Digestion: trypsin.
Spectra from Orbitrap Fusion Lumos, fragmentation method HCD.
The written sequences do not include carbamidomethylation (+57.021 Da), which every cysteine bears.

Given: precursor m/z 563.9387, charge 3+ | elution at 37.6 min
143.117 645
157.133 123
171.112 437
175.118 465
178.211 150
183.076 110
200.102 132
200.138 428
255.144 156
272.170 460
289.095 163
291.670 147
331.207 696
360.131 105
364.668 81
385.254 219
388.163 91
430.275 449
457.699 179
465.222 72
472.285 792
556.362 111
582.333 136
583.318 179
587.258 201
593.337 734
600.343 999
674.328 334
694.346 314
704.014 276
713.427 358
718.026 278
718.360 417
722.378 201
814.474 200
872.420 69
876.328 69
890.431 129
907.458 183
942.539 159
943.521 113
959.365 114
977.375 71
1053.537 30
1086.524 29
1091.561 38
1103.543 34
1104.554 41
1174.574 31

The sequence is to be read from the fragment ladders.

The precursor ion (m/z 563.9387, charge 3+) has a neutral mass of 1688.794 Da.

With water plus a proton (19.018) as the starting point, the y ladder from the C-terminus reads:
y1 175.118: +156.100 = R
y2 272.170: +97.052 = P
y3 385.254: +113.084 = L/I
y4 472.285: +87.031 = S
y5 600.343: +128.058 = Q
y6 713.427: +113.084 = L/I
y7 814.474: +101.047 = T
y8 943.521: +129.047 = E
y9 1103.543: +160.022 = C(+57.02)
y10 1174.574: +71.031 = A
Delta (MH+ - last y): 515.23 = an unread stretch

b-ion ladder, read starting at the N-terminus, from a single proton (1.007):
b ion 388.163: +387.156 = an unread stretch
b ion 587.258: +199.095 = a gap (could be A + Q, in either order)
b ion 876.328: +289.070 = a gap (could be C(+57.02) + E, in either order)
b ion 977.375: +101.047 = T

Between the cleavages of b 388.163 and y 1174.574, by the precursor mass: 128.07 = Q

What the steps support is [gap 387.156]QACETLQSLPR; they leave the rest open. L = Leu or Ile.

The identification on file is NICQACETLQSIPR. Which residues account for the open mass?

387.156 = NIC[Carbamidomethyl] (calculated 387.158)
Peptide mass: 1688.797 Da (calculated).

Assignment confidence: very strong
Fragment ions:
175.118 → y1
200.102 → int. QA
200.138 → a2
255.144 → y2-NH3
272.170 → y2
289.095 → int. CQ
291.670 → y5-H2O++
360.131 → int. CQA
385.254 → y3
388.163 → b3
472.285 → y4
582.333 → y5-H2O
583.318 → y5-NH3
587.258 → b5
600.343 → y5
713.427 → y6
814.474 → y7
876.328 → b7
943.521 → y8
959.365 → b8-H2O
977.375 → b8
1086.524 → y9-NH3
1103.543 → y9
1104.554 → y9 M+1
1174.574 → y10